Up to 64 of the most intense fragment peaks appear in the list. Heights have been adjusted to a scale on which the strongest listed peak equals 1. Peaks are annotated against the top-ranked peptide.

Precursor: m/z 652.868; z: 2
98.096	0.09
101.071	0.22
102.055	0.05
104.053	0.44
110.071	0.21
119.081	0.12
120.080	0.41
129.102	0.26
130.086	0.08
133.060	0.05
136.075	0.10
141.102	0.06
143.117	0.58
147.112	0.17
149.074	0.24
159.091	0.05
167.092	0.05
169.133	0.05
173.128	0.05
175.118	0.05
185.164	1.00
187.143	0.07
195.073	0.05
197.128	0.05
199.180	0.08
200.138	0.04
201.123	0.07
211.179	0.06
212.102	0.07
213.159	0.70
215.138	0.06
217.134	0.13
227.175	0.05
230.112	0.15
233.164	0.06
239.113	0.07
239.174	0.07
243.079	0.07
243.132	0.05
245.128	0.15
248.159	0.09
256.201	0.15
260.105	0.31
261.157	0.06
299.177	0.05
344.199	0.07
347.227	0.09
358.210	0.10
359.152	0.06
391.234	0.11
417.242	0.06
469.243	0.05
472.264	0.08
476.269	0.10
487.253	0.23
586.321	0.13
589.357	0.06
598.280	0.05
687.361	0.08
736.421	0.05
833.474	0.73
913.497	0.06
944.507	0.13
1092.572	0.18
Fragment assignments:
- 147.11: y(1)
- 248.16: y(2)
- 347.23: y(3)
- 476.27: y(4)
- 589.36: y(5)
- 736.42: y(6)
- 833.47: y(7)
- 417.24: y(7)++
- 1092.57: y(9)
- 213.16: b(2)
- 344.20: b(3)
- 129.10: y(1)-H2O
- 130.09: y(1)-NH3
- 944.51: y(8)-NH3
- 185.16: a(2)
- 173.13: internal VT-CO
- 201.12: internal VT
- 215.14: internal LE-CO
- 217.13: internal PF-CO
- 233.16: internal FL-CO
- 243.13: internal LE
- 245.13: internal PF
- 260.11: internal MQ
- 261.16: internal FL
- 358.21: internal PFL
- 487.25: internal PFLE
- 586.32: internal PFLEV
- 101.07: immonium Q
- 102.06: immonium E
- 104.05: immonium M
- 120.08: immonium F
Putative IDs:
1. VIMQPFLEVTK (99%)
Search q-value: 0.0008

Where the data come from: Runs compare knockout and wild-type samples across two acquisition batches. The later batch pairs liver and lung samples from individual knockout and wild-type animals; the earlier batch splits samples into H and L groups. Experimental condition: material: lung. Cleavage enzyme: trypsin. Fragmented by HCD.